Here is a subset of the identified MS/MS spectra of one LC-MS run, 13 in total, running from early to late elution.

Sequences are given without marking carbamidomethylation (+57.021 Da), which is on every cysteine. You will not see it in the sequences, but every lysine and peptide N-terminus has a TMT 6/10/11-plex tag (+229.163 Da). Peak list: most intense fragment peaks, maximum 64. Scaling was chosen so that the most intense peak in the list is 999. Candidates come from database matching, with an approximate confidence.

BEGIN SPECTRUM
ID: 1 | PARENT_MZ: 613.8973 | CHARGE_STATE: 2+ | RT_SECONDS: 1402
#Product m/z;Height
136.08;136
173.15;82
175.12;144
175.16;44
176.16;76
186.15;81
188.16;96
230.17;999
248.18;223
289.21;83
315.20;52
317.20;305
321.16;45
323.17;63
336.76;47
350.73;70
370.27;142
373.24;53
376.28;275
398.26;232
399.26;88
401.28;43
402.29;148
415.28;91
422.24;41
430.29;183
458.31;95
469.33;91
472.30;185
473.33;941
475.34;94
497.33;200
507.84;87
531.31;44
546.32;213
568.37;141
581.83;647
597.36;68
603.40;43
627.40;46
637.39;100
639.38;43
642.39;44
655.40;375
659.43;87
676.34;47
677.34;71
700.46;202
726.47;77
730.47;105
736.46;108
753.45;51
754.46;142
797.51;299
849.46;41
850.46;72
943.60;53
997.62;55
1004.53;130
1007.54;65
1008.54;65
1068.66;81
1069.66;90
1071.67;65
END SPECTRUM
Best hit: PAVASVPK, almost certain
Calculated monoisotopic mass: 1225.7800 Da
Share of listed intensity explained: 44%
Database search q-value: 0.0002
Peak identities:
- 230.17: intact tag
- 370.27: a2+
- 376.28: y1+
- 398.26: b2+
- 469.33: a3+
- 473.33: y2+
- 497.33: b3+
- 568.37: b4+
- 627.40: a5+
- 637.39: b5-H2O+
- 655.40: b5+
- 659.43: y4+
- 726.47: a6+
- 730.47: y5+
- 736.46: b6-H2O+
- 754.46: b6+

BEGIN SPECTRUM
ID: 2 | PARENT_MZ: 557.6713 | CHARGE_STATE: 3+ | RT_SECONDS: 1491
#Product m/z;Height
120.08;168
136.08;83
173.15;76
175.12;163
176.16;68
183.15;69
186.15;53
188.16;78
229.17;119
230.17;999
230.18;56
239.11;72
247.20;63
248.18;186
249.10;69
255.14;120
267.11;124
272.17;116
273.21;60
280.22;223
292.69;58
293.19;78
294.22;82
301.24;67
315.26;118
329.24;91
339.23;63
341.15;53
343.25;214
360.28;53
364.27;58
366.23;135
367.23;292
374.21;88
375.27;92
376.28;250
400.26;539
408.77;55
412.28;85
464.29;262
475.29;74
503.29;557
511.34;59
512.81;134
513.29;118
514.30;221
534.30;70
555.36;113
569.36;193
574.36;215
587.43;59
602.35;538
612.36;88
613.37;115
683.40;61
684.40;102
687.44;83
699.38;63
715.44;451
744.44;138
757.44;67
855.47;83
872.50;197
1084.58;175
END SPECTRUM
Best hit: KPDQPLYVPR, almost certain
Calculated monoisotopic mass: 1669.9921 Da
Share of listed intensity explained: 37%
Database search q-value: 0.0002
Peak identities:
- 136.08: imm Y
- 175.12: y1+
- 230.17: intact tag
- 255.14: y2-NH3+
- 272.17: y2+
- 294.22: b1++
- 341.15: int(PDQ)
- 374.21: int(PLY)
- 400.26: b3++
- 464.29: b4++
- 512.81: b5++
- 534.30: y4+
- 569.36: b6++
- 587.43: b1+
- 744.44: y6+
- 855.47: y7-NH3+
- 872.50: y7+
- 1084.58: y9+

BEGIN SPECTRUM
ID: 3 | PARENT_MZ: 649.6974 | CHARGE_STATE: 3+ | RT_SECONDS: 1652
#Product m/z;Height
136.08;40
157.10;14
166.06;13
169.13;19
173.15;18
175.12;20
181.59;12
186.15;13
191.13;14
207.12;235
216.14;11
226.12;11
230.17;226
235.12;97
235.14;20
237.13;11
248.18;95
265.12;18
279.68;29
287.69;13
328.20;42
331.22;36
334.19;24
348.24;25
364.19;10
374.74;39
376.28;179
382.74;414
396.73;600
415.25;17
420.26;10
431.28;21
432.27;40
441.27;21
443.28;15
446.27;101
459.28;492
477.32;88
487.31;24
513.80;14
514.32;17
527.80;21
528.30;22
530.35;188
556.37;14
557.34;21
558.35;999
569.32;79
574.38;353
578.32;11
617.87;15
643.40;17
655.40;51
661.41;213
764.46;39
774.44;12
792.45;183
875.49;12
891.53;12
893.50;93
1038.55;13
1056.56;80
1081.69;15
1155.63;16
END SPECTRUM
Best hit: TQVPHVYTMSPTK, almost certain
Calculated monoisotopic mass: 1946.0701 Da
Share of listed intensity explained: 82%
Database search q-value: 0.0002
Peak identities:
- 136.08: imm Y
- 207.12: int(PH-CO)
- 230.17: intact tag
- 235.12: int(PH)
- 237.13: int(HV)
- 265.12: int(YT)
- 287.69: y3++
- 331.22: b1+
- 334.19: int(VPH)
- 364.19: int(VYT)
- 376.28: y1+
- 396.73: b5++
- 431.28: a2+
- 441.27: b2-H2O+
- 446.27: b6++
- 459.28: b2+
- 477.32: y2+
- 527.80: b7++
- 528.30: b7++ isotope
- 530.35: a3+
- 556.37: y3-H2O+
- 558.35: b3+
- 569.32: b8-H2O++
- 574.38: y3+
- 578.32: b8++
- 643.40: y4-H2O+
- 655.40: b4+
- 661.41: y4+
- 764.46: a5+
- 792.45: b5+
- 875.49: y6-H2O+
- 891.53: b6+
- 893.50: y6+
- 1038.55: y7-H2O+
- 1056.56: y7+
- 1155.63: b8+

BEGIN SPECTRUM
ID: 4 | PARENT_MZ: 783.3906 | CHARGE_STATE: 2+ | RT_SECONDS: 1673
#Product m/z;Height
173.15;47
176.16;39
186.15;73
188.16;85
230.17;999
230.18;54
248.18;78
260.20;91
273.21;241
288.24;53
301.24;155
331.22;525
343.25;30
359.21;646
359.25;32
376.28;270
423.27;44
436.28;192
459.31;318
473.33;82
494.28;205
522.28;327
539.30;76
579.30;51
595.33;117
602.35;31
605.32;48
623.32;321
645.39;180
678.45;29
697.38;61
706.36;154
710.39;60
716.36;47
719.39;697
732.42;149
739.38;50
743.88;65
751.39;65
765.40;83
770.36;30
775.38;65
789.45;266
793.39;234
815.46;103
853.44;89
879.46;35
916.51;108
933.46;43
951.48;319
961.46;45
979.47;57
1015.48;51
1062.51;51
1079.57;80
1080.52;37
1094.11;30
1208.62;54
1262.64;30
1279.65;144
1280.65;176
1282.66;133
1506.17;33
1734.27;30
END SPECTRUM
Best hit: EYTM[Oxidation]SWM[Oxidation]K, almost certain
Calculated monoisotopic mass: 1564.7671 Da
Share of listed intensity explained: 52%
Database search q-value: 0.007
Peak identities:
- 230.17: intact tag
- 331.22: a1+
- 359.21: b1+
- 359.25: y1-NH3+
- 376.28: y1+
- 459.31: y2-CH4SO+
- 494.28: a2+
- 522.28: b2+
- 595.33: a3+
- 605.32: b3-H2O+
- 623.32: b3+
- 645.39: y3-CH4SO+
- 706.36: b4-CH4SO+
- 732.42: y4-CH4SO+
- 751.39: precursor-CH4SO++
- 770.36: b4+
- 793.39: b5-CH4SO+
- 879.46: y5-CH4SO+
- 979.47: b6-CH4SO+

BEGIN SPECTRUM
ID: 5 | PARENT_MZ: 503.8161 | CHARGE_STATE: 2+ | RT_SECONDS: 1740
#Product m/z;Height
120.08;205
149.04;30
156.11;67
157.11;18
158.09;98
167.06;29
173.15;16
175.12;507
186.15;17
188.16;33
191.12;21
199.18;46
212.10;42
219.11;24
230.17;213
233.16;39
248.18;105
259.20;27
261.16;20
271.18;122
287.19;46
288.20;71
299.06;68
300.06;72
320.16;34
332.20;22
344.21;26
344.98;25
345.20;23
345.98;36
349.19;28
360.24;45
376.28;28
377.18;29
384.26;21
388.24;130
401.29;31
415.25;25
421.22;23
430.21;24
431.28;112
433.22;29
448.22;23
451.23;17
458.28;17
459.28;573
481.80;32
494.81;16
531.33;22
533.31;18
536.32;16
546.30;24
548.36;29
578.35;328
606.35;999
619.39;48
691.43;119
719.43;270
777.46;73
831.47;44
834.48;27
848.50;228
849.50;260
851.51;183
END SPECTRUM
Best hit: GTAFIIR, almost certain
Calculated monoisotopic mass: 1005.6174 Da
Share of listed intensity explained: 70%
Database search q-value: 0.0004
Peak identities:
- 120.08: imm F
- 157.11: y1-H2O+
- 158.09: y1-NH3+
- 175.12: y1+
- 191.12: int(AF-CO)
- 219.11: int(AF)
- 230.17: intact tag
- 233.16: int(FI-CO)
- 259.20: a1+
- 261.16: int(FI)
- 271.18: y2-NH3+
- 287.19: b1+
- 288.20: y2+
- 320.16: int(TAF)
- 332.20: int(AFI)
- 360.24: a2+
- 384.26: y3-NH3+
- 388.24: b2+
- 401.29: y3+
- 431.28: a3+
- 459.28: b3+
- 494.81: precursor-H2O++
- 531.33: y4-NH3+
- 548.36: y4+
- 578.35: a4+
- 606.35: b4+
- 619.39: y5+
- 691.43: a5+
- 719.43: b5+

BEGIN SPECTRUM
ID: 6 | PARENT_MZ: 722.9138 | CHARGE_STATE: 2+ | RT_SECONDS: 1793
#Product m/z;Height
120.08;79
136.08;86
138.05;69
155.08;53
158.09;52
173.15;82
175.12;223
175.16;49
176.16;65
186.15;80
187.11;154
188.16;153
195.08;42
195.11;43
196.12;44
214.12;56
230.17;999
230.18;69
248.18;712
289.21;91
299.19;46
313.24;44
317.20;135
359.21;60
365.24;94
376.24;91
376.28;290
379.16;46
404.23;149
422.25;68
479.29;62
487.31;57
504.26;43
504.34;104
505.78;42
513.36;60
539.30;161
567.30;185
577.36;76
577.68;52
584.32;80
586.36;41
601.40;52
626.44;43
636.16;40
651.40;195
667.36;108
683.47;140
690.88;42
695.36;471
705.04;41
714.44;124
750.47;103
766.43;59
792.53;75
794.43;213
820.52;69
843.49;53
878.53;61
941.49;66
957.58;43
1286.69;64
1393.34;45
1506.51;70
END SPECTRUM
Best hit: SSYQVFQK, almost certain
Calculated monoisotopic mass: 1443.8128 Da
Share of listed intensity explained: 51%
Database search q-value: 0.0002
Peak identities:
- 120.08: imm F
- 136.08: imm Y
- 230.17: intact tag
- 289.21: a1+
- 317.20: b1+
- 376.24: a2+
- 376.28: y1+
- 379.16: int(SYQ)
- 404.23: b2+
- 487.31: y2-NH3+
- 504.34: y2+
- 539.30: a3+
- 567.30: b3+
- 651.40: y3+
- 667.36: a4+
- 695.36: b4+
- 750.47: y4+
- 766.43: a5+
- 794.43: b5+
- 878.53: y5+
- 941.49: b6+

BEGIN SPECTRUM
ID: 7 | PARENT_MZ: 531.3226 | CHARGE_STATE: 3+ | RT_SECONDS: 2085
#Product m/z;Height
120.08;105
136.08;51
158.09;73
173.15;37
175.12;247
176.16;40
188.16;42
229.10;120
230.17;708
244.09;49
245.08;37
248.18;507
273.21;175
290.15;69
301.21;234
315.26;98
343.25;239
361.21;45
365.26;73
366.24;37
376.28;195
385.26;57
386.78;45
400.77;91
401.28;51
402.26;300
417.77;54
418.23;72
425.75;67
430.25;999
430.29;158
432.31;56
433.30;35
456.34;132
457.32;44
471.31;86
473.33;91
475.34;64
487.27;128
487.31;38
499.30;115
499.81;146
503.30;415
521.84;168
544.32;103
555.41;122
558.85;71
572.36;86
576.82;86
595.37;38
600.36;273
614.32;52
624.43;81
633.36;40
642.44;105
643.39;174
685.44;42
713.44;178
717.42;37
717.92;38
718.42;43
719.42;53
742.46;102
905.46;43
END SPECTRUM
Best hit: LQELHVVGAQLR, almost certain
Calculated monoisotopic mass: 1590.9409 Da
Share of listed intensity explained: 30%
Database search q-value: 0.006
Peak identities:
- 158.09: y1-NH3+
- 175.12: y1+
- 230.17: intact tag
- 315.26: a1+
- 343.25: b1+
- 425.75: b5++
- 471.31: b2+
- 544.32: y5+
- 572.36: a3+
- 600.36: b3+
- 643.39: y6+
- 685.44: a4+
- 713.44: b4+
- 742.46: y7+

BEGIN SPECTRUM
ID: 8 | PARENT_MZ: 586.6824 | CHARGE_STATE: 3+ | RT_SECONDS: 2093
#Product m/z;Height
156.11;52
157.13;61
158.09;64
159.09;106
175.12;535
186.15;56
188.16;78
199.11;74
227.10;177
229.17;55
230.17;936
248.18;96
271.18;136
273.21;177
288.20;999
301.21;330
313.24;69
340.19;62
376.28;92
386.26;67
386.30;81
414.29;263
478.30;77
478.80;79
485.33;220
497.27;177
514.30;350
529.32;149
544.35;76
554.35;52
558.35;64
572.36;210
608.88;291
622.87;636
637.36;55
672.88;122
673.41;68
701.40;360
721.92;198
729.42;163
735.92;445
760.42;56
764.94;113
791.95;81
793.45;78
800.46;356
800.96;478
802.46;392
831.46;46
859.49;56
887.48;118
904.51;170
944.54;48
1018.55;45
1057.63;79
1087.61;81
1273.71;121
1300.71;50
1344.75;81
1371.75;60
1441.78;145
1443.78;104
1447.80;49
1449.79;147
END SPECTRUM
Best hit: ALASEWKPEIR, almost certain
Calculated monoisotopic mass: 1757.0241 Da
Share of listed intensity explained: 67%
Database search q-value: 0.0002
Peak identities:
- 158.09: y1-NH3+
- 159.09: imm W
- 175.12: y1+
- 199.11: int(PE-CO)
- 227.10: int(PE)
- 230.17: intact tag
- 271.18: y2-NH3+
- 273.21: a1+
- 288.20: y2+
- 301.21: b1+
- 340.19: int(PEI)
- 386.30: a2+
- 414.29: b2+
- 485.33: b3+
- 497.27: y4-NH3+
- 514.30: y4+
- 529.32: y6++
- 544.35: int(WK)
- 554.35: b4-H2O+
- 572.36: b4+
- 622.87: b7++
- 637.36: y8++
- 672.88: y9++
- 673.41: a5+
- 701.40: b5+
- 729.42: y10++
- 735.92: b9++
- 760.42: int(SEWK)
- 859.49: a6+
- 887.48: b6+
- 1057.63: y6+
- 1273.71: y8+
- 1344.75: y9+

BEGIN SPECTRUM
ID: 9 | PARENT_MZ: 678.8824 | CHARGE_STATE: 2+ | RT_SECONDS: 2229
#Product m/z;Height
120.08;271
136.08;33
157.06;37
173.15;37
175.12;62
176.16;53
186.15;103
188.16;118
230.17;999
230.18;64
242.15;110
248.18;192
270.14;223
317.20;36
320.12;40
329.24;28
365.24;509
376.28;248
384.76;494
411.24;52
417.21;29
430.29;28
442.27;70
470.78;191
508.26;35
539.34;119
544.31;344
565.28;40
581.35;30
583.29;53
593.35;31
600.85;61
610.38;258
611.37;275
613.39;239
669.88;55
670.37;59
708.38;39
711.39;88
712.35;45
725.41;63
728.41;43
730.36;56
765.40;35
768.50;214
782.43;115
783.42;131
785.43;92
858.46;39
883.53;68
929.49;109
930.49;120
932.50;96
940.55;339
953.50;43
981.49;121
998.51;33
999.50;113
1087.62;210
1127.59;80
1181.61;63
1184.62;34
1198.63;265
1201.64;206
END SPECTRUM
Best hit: SLYDSWK, highly likely
Calculated monoisotopic mass: 1355.7491 Da
Share of listed intensity explained: 20%
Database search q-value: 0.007
Peak identities:
- 136.08: imm Y
- 230.17: intact tag
- 317.20: b1+
- 376.28: y1+
- 430.29: b2+
- 593.35: b3+
- 669.88: precursor-H2O++
- 670.37: precursor-NH3++
- 708.38: b4+
- 953.50: a6+
- 981.49: b6+

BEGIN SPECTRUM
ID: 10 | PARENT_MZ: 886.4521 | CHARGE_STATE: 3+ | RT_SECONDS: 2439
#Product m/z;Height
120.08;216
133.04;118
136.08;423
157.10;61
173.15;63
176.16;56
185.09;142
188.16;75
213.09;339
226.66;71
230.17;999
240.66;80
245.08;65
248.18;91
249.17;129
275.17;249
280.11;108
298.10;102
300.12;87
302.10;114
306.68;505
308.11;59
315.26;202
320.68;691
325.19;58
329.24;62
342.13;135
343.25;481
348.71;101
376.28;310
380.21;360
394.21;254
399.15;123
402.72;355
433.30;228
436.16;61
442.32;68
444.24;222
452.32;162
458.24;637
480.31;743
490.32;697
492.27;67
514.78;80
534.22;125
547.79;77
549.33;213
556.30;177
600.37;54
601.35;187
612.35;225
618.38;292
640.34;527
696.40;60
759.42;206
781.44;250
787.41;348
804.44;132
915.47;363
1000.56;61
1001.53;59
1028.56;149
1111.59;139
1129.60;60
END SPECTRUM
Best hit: LHCFQLTVSPDEGYYQGGK, almost certain
Calculated monoisotopic mass: 2656.3361 Da
Share of listed intensity explained: 77%
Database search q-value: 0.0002
Peak identities:
- 120.08: imm F
- 133.04: imm C(cam)
- 136.08: imm Y
- 157.10: int(SP-CO)
- 185.09: int(SP)
- 213.09: int(PD)
- 230.17: intact tag
- 240.66: b2++
- 245.08: int(DE)
- 280.11: int(CF-CO)
- 298.10: int(HC)
- 300.12: int(SPD)
- 302.10: int(DEG)
- 308.11: int(CF)
- 315.26: a1+
- 320.68: b3++
- 342.13: int(PDE)
- 343.25: b1+
- 376.28: y1+
- 394.21: b4++
- 399.15: int(PDEG)
- 433.30: y2+
- 436.16: int(CFQ)
- 452.32: a2+
- 458.24: b5++
- 480.31: b2+
- 490.32: y3+
- 514.78: b6++
- 556.30: b7-H2O++
- 600.37: y4-H2O+
- 601.35: y4-NH3+
- 612.35: a3+
- 618.38: y4+
- 640.34: b3+
- 759.42: a4+
- 781.44: y5+
- 787.41: b4+
- 915.47: b5+
- 1000.56: a6+
- 1001.53: y7+
- 1028.56: b6+
- 1111.59: b7-H2O+
- 1129.60: b7+

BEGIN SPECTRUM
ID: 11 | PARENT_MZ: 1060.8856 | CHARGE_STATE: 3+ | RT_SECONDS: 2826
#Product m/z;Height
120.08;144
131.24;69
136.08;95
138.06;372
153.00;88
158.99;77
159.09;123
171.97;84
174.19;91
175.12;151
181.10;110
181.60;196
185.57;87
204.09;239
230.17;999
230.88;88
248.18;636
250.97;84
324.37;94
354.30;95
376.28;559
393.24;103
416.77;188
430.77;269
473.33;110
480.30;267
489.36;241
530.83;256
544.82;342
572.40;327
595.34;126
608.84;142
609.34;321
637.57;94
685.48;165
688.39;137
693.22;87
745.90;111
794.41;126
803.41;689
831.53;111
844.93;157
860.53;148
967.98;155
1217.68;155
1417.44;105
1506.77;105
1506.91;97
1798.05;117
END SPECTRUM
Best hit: GKSEVEEWSDM[Oxidation]YTVTSQLM[Oxidation]LK, highly likely
Calculated monoisotopic mass: 3179.6339 Da
Share of listed intensity explained: 51%
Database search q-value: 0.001
Peak identities:
- 136.08: imm Y
- 159.09: imm W
- 230.17: intact tag
- 376.28: y1+
- 430.77: b4++
- 480.30: b5++
- 489.36: y2+
- 544.82: b6++
- 572.40: y3-CH4SO+
- 609.34: b7++
- 685.48: y4-CH4SO+
- 745.90: b9++
- 794.41: b10-H2O++
- 803.41: b10++
- 860.53: b4+
- 1217.68: b7+

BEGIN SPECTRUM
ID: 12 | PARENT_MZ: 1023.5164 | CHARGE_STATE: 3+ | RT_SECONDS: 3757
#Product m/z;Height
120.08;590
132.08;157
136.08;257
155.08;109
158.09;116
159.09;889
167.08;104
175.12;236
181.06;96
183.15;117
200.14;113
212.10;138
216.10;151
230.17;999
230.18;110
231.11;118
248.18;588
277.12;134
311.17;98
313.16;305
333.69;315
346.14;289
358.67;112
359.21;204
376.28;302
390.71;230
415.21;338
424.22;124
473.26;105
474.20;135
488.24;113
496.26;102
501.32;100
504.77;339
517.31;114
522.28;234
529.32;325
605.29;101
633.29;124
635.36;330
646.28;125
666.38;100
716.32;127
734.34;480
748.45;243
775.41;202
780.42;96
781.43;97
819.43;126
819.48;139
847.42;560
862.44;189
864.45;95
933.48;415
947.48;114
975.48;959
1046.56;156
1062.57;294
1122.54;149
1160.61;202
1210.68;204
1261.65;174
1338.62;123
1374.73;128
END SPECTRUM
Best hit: ENCTLQFESAWVLTNIASGNSLQTR, almost certain
Calculated monoisotopic mass: 3067.5236 Da
Share of listed intensity explained: 54%
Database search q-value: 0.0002
Peak identities:
- 120.08: imm F
- 158.09: y1-NH3+
- 159.09: imm W
- 175.12: y1+
- 216.10: int(TN)
- 230.17: intact tag
- 277.12: int(FE)
- 359.21: b1+
- 473.26: b2+
- 474.20: int(ESAW)
- 517.31: y4+
- 605.29: a3+
- 633.29: b3+
- 716.32: b4-H2O+
- 734.34: b4+
- 775.41: y7+
- 819.43: a5+
- 847.42: b5+
- 862.44: y8+
- 933.48: y9+
- 947.48: a6+
- 975.48: b6+
- 1046.56: y10+
- 1122.54: b7+
- 1160.61: y11+
- 1261.65: y12+
- 1338.62: b9+
- 1374.73: y13+

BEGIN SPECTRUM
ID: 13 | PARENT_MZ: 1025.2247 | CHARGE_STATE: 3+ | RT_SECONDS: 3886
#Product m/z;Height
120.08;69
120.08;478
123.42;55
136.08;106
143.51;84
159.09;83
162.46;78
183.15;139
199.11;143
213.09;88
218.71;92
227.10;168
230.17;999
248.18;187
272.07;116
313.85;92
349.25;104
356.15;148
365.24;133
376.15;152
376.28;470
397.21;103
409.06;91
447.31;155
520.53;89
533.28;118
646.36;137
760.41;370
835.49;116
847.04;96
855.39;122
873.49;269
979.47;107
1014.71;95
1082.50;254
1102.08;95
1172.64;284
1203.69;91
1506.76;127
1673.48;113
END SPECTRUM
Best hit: TDSINILADVLPEEMPATVLQSMK, highly likely
Calculated monoisotopic mass: 3072.6493 Da
Share of listed intensity explained: 44%
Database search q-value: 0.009
Peak identities:
- 230.17: intact tag
- 356.15: int(PEE)
- 376.28: y1+
- 533.28: b3+
- 646.36: b4+
- 760.41: b5+
- 835.49: y5+
- 873.49: b6+
- 1172.64: b9+
- 1203.69: y9+

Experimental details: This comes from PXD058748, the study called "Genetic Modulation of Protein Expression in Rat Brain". Sample: Rattus norvegicus. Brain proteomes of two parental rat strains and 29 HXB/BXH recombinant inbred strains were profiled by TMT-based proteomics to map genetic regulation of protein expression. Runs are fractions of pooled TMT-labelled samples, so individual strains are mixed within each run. Conditions of this sample: material: whole brain. The peptides result from digestion with trypsin. Measured on Orbitrap Fusion (HCD).